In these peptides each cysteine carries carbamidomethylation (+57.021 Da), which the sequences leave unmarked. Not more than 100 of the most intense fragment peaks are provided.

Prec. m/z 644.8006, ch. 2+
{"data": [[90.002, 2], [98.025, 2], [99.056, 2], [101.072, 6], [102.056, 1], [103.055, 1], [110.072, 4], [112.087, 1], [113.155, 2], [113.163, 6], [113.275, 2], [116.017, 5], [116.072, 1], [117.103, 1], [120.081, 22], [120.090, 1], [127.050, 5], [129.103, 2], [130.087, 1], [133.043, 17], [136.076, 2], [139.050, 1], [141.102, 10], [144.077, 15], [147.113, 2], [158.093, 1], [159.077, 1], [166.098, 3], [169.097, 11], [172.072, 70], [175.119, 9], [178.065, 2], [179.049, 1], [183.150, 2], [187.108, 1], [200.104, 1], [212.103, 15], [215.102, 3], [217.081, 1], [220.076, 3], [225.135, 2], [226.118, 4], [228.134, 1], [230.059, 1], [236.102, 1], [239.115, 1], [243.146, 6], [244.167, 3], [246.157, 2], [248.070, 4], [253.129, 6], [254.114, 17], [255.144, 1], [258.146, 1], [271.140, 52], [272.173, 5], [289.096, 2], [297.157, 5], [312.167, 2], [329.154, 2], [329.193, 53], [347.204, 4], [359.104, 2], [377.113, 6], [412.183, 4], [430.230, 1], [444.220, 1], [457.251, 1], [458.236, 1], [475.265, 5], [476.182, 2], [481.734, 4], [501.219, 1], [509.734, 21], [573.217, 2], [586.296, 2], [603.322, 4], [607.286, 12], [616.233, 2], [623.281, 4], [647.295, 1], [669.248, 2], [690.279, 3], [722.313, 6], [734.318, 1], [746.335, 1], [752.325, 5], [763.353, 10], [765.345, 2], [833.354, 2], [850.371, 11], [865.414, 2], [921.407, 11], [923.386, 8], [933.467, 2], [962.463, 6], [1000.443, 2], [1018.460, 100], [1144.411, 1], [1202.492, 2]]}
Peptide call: NGVPAQDYDGPR (confidence 99%)
Formula: C54H81N17O20 | Mass error: +1.8 ppm | Explained intensity: 67% | Measured neutral mass: 1287.587 Da | Order not fixed by the main ion series: N1-G2
Ion assignments: {"imm. Q": 101.072, "imm. R-NH3": 112.087, "imm. Y": 136.076, "PA-CO internal": 141.102, "a2+": 144.077, "y1-NH3+": 158.093, "PA internal": 169.097, "b2+": 172.072, "y1+": 175.119, "AQ internal": 200.104, "a3+": 243.146, "b3-H2O+": 253.129, "b3-NH3+": 254.114, "y2-NH3+": 255.144, "b3+": 271.140, "y2+": 272.173, "PAQ internal": 297.157, "y3-NH3+": 312.167, "y3+": 329.193, "PAQD internal": 412.183, "y4+": 444.220, "y9-NH3++": 501.219, "y9++": 509.734, "y5+": 607.286, "PAQDYD internal": 690.279, "y6+": 722.313, "y7+": 850.371, "y8+": 921.407, "y9-H2O+": 1000.443, "y9+": 1018.460}
Looks chimeric with: CSEVATHDEDSCNFCCQQTAR [z=4] - y2+ 246.157, b2+ 248.070, y3+ 347.204, b3+ 377.113, y4+ 475.265, b4+ 476.182, y5+ 603.322, y6+ 763.353, y7+ 923.386

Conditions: Digest: trypsin. Peptide fragmentation: HCD.